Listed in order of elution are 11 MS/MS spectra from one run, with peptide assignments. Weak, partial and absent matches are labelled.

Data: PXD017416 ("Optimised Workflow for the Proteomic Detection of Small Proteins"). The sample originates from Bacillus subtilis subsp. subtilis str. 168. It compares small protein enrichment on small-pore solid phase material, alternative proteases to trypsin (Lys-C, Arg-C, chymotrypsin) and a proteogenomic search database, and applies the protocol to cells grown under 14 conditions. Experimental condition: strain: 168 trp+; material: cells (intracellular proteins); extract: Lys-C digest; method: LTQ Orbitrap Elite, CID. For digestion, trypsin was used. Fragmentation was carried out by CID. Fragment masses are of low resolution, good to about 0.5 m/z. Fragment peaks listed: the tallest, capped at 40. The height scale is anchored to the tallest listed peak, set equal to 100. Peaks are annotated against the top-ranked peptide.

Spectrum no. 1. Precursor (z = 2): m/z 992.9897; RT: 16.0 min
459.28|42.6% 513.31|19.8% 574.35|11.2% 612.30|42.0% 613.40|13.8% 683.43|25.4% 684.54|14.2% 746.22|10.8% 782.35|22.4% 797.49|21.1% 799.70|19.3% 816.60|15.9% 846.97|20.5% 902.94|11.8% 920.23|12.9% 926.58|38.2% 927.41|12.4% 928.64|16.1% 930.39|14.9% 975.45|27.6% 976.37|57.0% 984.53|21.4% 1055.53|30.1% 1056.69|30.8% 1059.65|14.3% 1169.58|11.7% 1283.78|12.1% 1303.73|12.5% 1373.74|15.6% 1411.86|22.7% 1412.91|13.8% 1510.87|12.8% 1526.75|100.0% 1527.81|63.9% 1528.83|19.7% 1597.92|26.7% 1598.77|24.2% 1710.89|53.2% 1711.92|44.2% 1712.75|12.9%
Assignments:
  459.28 y4
  574.35 y5
  816.60 y7
  930.39 y8
  1059.65 y9
  1373.74 y12
  513.31 b4
  612.30 b5
  683.43 b6
  797.49 b7
  926.58 b8
  1055.53 b9
  1169.58 b10
  1283.78 b11
  1411.86 b12
  1526.75 b13
  1597.92 b14
  799.70 b14++
  1710.89 b15
  920.23 b16++
  613.40 b5 13C
  684.54 b6 13C
  927.41 b8 13C
  1412.91 b12 13C
  1527.81 b13 13C
  1598.77 b14 13C
  1711.92 b15 13C
Best hit: IRNEVANEENNQDALQK
Confidence: confident
Chemical formula: C80H133N27O32
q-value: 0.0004
Protein: Large ribosomal subunit protein bL17 (rplQ, P20277)
Precursor neutral mass: 1983.965 Da

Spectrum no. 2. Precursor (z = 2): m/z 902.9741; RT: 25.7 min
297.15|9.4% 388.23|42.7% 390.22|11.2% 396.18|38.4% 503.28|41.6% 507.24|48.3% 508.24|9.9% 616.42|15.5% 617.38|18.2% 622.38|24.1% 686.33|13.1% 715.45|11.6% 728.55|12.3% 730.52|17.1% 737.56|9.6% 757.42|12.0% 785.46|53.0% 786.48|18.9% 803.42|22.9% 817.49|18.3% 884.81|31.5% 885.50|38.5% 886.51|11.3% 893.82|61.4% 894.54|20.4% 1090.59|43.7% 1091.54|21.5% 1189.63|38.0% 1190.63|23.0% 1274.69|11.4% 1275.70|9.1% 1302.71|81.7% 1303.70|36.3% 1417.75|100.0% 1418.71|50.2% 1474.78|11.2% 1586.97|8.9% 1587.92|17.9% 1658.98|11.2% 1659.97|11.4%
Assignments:
  388.23 y4
  616.42 y6
  715.45 y7
  1302.71 y13
  730.52 b8
  817.49 b9
  1090.59 b12
  1189.63 b13
  1417.75 b15
  1474.78 b16
  1587.92 b17
  1658.98 b18
  1274.69 a14
  503.28 b6 or y5
  893.82 precursor-H2O++
  1091.54 b12 13C
  1190.63 b13 13C
  1303.70 y13 13C
  1418.71 b15 13C
  1659.97 b18 13C
Best hit: GSSLASRASSGEVLN[Deamidated]GLAK
Confidence: confident
Chemical formula: C74H129N23O29
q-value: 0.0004
Protein: Transketolase (tkt, P45694)
Precursor neutral mass: 1803.934 Da

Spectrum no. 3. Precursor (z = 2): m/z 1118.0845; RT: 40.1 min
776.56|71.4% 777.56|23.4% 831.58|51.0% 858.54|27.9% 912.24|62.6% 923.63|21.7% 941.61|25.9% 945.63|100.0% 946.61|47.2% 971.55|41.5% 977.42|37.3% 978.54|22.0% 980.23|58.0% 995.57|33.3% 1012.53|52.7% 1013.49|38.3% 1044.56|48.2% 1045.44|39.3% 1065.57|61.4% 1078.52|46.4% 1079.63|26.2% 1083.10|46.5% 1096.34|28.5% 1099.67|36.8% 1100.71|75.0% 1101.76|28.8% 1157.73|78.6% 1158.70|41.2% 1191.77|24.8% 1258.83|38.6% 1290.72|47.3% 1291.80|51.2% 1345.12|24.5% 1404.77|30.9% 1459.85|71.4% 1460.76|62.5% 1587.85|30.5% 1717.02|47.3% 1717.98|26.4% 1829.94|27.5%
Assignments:
  776.56 y8
  977.42 y10
  1078.52 y11
  1191.77 y12
  1290.72 y13
  1404.77 y14
  912.24 y17++
  831.58 b7
  945.63 b8
  1044.56 b9
  1157.73 b10
  1258.83 b11
  1459.85 b13
  1587.85 b15
  1717.02 b16
  1829.94 b17
  777.56 y8 13C
  946.61 b8 13C
  978.54 y10 13C
  1045.44 b9 13C
  1079.63 y11 13C
  1158.70 b10 13C
  1460.76 b13 13C
  1717.98 b16 13C
Best hit: AVIERFN[Deamidated]NVLTSNGAEITGTK
Confidence: fairly confident
Other contenders: AVIERFNN[Deamidated]VLTSNGAEITGTK - doubtful
Chemical formula: C96H159N27O34
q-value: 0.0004
Protein: Small ribosomal subunit protein bS6 (rpsF, P21468)
Precursor neutral mass: 2234.154 Da

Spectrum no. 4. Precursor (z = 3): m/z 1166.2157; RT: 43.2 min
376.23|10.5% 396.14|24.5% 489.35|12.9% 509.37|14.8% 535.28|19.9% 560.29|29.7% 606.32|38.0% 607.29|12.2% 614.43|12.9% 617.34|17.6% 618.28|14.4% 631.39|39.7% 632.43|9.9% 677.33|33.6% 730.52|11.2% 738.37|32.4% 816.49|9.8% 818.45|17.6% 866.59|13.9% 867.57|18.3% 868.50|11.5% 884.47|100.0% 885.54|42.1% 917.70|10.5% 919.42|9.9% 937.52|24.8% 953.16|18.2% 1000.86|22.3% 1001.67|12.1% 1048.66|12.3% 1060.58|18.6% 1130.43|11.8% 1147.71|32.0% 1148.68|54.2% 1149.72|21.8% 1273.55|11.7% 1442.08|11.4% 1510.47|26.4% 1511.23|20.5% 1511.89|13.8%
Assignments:
  614.43 y6
  816.49 y8
  953.16 y18++
  1273.55 y24++
  1510.47 y28++
  1442.08 b26++
Best hit: TNNFPEFTGRVC[Carbamidomethyl]PAPC[Carbamidomethyl]EGSC[Carbamidomethyl]TLAISDPAVSIK at M+1
Confidence: doubtful
Precursor neutral mass: 3495.625 Da (M+1 peak)

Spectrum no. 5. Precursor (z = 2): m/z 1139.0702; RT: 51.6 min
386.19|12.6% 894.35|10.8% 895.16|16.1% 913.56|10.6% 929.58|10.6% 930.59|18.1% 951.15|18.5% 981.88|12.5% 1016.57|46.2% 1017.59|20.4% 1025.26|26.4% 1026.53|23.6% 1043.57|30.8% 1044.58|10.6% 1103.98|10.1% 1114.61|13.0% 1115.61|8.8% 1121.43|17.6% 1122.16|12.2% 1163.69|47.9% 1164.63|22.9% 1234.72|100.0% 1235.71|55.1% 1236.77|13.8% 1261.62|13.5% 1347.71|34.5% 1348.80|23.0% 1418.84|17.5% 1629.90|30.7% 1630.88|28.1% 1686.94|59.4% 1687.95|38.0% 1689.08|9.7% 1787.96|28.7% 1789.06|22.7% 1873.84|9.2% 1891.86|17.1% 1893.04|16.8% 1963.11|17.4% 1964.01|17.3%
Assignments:
  386.19 y4
  929.58 y9
  1016.57 y10
  1163.69 y11
  1234.72 y12
  1347.71 y13
  1418.84 y14
  1629.90 y16
  1686.94 y17
  1787.96 y18
  951.15 y19++
  930.59 b9
  1043.57 b10
  1114.61 b11
  1261.62 b12
  1891.86 b18
  1963.11 b19
  913.56 b9-NH3
  1026.53 b10-NH3
  1017.59 y10 13C
  1044.58 b10 13C
  1115.61 b11 13C
  1164.63 y11 13C
  1235.71 y12 13C
  1630.88 y16 13C
  1687.95 y17 13C
  1789.06 y18 13C
  1893.04 b18 13C
  1964.01 b19 13C
Best hit: NDFLTGPNAIAFSTEDVVAPAK
Confidence: confident
Chemical formula: C102H157N25O34
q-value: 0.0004
Protein: Large ribosomal subunit protein uL10 (rplJ, P42923)
Precursor neutral mass: 2276.126 Da

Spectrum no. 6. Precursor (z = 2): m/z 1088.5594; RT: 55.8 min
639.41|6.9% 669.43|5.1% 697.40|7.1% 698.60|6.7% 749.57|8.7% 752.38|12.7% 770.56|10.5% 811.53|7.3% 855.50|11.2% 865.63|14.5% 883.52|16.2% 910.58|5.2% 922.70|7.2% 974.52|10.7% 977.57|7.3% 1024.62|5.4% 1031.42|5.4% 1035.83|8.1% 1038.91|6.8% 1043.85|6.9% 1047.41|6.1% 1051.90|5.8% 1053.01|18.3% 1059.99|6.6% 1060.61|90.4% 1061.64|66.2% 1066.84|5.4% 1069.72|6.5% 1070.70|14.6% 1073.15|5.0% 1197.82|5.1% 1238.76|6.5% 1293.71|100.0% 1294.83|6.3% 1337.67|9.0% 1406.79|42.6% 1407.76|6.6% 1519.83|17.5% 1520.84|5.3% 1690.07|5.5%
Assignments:
  669.43 y5
  855.50 y7
  1293.71 y11
  1406.79 y12
  1519.83 y13
  1690.07 y15
  770.56 b8
  883.52 b9
  639.41 b7-H2O
  752.38 b8-H2O
  865.63 b9-H2O
  1294.83 y11 13C
  1407.76 y12 13C
  1520.84 y13 13C
Best hit: TADQAGLIIPVEISVYEDRS
Confidence: fairly confident
Chemical formula: C95H154N24O34
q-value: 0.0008
Protein: Large ribosomal subunit protein uL11 (rplK, Q06796)
Precursor neutral mass: 2175.104 Da

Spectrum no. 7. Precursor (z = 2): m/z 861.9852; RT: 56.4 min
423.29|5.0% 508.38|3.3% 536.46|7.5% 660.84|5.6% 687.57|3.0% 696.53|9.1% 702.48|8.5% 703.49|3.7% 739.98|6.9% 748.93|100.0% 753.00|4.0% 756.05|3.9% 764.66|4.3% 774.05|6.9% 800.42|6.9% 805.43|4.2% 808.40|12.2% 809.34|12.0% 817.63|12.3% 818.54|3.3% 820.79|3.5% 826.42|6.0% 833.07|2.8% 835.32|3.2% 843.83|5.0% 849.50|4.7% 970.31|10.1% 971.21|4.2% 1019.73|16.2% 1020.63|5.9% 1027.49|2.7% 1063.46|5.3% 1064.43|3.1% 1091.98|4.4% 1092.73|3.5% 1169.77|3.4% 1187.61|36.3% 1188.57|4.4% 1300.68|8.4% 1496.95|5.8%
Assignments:
  1187.61 y11
  1300.68 y12
  1496.95 y14
  748.93 y14++
  805.43 y15++
  423.29 b4
  536.46 b5
  739.98 y14-H2O++
  508.38 a5
  1188.57 y11 13C
Best hit: ILPVLPDDLIERATAS
Confidence: confident
Chemical formula: C77H131N19O25
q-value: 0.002
Protein: NADH dehydrogenase-like protein YjlD (yjlD, P80861)
Precursor neutral mass: 1721.956 Da

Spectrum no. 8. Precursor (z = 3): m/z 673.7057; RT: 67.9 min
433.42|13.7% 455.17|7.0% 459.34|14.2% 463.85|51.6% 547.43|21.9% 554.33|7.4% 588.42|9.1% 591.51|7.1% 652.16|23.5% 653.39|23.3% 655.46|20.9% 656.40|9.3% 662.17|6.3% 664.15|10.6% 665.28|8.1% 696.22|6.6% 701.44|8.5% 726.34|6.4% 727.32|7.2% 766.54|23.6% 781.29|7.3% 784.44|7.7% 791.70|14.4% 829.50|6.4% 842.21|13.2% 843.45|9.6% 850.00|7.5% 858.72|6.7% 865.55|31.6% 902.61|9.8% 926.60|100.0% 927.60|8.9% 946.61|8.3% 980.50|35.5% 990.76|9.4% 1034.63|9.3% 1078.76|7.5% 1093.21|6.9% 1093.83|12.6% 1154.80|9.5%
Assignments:
  459.34 y4
  588.42 y5
  701.44 y6
  829.50 y7
  926.60 y8
  463.85 y8++
  1154.80 y10
  455.17 b4
  554.33 b5
  766.54 b7
  865.55 b8
  433.42 b8++
  980.50 b9
  1093.83 b10
  547.43 b10++
  781.29 b14++
  927.60 y8 13C
Best hit: [Delta:H(2)C(2)]-ELADVVLVDIPQLENPTK
Confidence: fairly confident
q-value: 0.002
Protein: Malate dehydrogenase (mdh, P49814)
Precursor neutral mass: 2018.095 Da

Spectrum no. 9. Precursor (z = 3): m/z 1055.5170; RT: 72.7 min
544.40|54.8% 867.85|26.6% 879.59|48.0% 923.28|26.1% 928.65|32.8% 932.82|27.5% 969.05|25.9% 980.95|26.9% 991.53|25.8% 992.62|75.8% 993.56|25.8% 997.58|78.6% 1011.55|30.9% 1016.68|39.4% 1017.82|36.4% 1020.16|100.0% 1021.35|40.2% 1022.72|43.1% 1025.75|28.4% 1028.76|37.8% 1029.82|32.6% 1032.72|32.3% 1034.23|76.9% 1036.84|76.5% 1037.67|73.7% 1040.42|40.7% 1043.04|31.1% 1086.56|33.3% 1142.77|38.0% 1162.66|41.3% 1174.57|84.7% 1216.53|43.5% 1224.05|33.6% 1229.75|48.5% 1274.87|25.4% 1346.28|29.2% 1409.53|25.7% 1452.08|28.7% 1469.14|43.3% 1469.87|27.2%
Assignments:
  879.59 y7
  992.62 y8
  1162.66 y10
  867.85 y15++
  932.82 y16++
  1174.57 y21++
  1224.05 y22++
  1346.28 y24++
  1469.14 y26++
  1086.56 b20++
  1216.53 b22++
  1452.08 b26++
  993.56 y8 13C
Best hit: LIDMDEVGQEAVQ[Deamidated]RAEESGIIFIDEIDK at M+1
Confidence: tentative
Other contenders: LIDMDEVGQ[Deamidated]EAVQRAEESGIIFIDEIDK at M+1 - doubtful
Precursor neutral mass: 3163.529 Da (M+1 peak)

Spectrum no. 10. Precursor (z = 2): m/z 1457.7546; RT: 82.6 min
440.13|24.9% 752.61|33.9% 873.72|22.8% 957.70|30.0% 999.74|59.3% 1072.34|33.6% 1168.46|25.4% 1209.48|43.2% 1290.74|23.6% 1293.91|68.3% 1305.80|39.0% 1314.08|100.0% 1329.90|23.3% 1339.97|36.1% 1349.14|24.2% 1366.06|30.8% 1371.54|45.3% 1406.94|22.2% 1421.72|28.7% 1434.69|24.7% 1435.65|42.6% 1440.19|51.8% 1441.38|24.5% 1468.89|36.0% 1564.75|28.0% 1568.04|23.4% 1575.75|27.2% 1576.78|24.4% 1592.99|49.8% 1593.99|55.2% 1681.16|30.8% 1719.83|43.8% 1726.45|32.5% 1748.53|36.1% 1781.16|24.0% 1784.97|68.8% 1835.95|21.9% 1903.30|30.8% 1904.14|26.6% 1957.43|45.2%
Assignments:
  999.74 y8
  1406.94 y11
  1592.99 y13
  1209.48 b12
  1593.99 y13 13C
Best hit: TADQ[Deamidated]AGLIIPVEISVYEDRSFTFITK
Confidence: leaning
Other contenders: TADQAGLIIPVEISVYEDRSFTFITK at M+1 - doubtful
Precursor neutral mass: 2913.495 Da

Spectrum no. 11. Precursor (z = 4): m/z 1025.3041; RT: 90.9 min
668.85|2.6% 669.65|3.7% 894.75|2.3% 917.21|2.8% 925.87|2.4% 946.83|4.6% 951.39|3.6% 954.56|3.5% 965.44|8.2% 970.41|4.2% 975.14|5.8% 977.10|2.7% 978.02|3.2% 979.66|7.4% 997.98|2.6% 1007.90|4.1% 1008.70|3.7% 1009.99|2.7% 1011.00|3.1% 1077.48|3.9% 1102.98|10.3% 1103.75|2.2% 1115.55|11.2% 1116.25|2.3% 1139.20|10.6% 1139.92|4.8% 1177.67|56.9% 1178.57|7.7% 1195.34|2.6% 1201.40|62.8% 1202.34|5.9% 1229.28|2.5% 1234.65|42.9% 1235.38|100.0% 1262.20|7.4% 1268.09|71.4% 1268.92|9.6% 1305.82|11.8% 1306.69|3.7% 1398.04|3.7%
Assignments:
  954.56 y8
  1102.98 y21++
  1234.65 y36+++
Best hit: ALIVTADANEAVALSARNIPGVTVVEANGINVLDVVN[Deamidated]HEK at M+1
Confidence: doubtful
Other contenders: ALIVTADANEAVALSARNIPGVTVVEAN[Deamidated]GINVLDVVN[Deamidated]HEK - doubtful; ALIVTADANEAVALSARN[Deamidated]IPGVTVVEANGINVLDVVNHEK at M+1 - doubtful
Precursor neutral mass: 4097.187 Da (M+1 peak)